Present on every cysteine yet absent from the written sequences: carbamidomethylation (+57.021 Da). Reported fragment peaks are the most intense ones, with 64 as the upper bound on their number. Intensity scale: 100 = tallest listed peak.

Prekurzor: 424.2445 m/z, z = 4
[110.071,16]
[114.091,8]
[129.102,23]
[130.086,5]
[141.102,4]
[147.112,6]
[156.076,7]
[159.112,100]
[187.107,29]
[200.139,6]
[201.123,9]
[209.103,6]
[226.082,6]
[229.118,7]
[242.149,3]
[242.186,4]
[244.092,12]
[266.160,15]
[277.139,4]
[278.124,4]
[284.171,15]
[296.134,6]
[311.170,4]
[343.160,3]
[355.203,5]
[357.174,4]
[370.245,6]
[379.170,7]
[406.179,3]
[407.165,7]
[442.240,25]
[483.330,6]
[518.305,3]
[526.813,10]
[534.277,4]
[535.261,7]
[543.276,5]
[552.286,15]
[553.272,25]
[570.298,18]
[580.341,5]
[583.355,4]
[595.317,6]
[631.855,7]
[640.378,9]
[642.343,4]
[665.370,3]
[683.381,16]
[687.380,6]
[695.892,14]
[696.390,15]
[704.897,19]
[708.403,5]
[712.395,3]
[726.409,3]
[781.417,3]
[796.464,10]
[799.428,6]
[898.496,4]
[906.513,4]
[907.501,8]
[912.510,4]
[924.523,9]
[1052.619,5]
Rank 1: VSVENIKQLLQSAHK (prob. 99%)
Mods: none | Chemical formula: C74H128N22O23 | Calculated mass: 1692.9523 Da | Explained intensity: 82% | Precursor neutral mass: 1692.949 Da | Order not fixed by the main ion series: V1-S2, S12-A13
Fragment assignments:
[110.071,16] (imm(H))
[114.091,8] (unassigned)
[129.102,23] (y1-H2O)
[130.086,5] (y1-NH3)
[141.102,4] (unassigned)
[147.112,6] (y1)
[156.076,7] (unassigned)
[159.112,100] (a2)
[187.107,29] (b2)
[200.139,6] (unassigned)
[201.123,9] (int(VE-CO))
[209.103,6] (int(AH))
[226.082,6] (int(EN-H2O))
[229.118,7] (int(VE))
[242.149,3] (int(QL))
[242.186,4] (int(IK))
[244.092,12] (int(EN))
[266.160,15] (y7 3+)
[277.139,4] (y5-NH3 2+)
[278.124,4] (int(SAH-H2O))
[284.171,15] (y2)
[296.134,6] (int(SAH))
[311.170,4] (unassigned)
[343.160,3] (int(VEN))
[355.203,5] (unassigned)
[357.174,4] (int(ENI))
[370.245,6] (int(IKQ))
[379.170,7] (unassigned)
[406.179,3] (unassigned)
[407.165,7] (unassigned)
[442.240,25] (y4)
[483.330,6] (int(IKQL))
[518.305,3] (y9-NH3 2+)
[526.813,10] (y9 2+)
[534.277,4] (unassigned)
[535.261,7] (unassigned)
[543.276,5] (unassigned)
[552.286,15] (y5-H2O)
[553.272,25] (y5-NH3)
[570.298,18] (y5)
[580.341,5] (unassigned)
[583.355,4] (y10 2+)
[595.317,6] (unassigned)
[631.855,7] (unassigned)
[640.378,9] (y11 2+)
[642.343,4] (b6)
[665.370,3] (y6-H2O)
[683.381,16] (y6)
[687.380,6] (unassigned)
[695.892,14] (y12-H2O 2+)
[696.390,15] (y12-NH3 2+)
[704.897,19] (y12 2+)
[708.403,5] (unassigned)
[712.395,3] (unassigned)
[726.409,3] (unassigned)
[781.417,3] (unassigned)
[796.464,10] (y7)
[799.428,6] (unassigned)
[898.496,4] (b8)
[906.513,4] (y8-H2O)
[907.501,8] (y8-NH3)
[912.510,4] (unassigned)
[924.523,9] (y8)
[1052.619,5] (y9)

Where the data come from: The sample was prepared from Homo sapiens. For digestion, trypsin was used. Fragmentation used: HCD.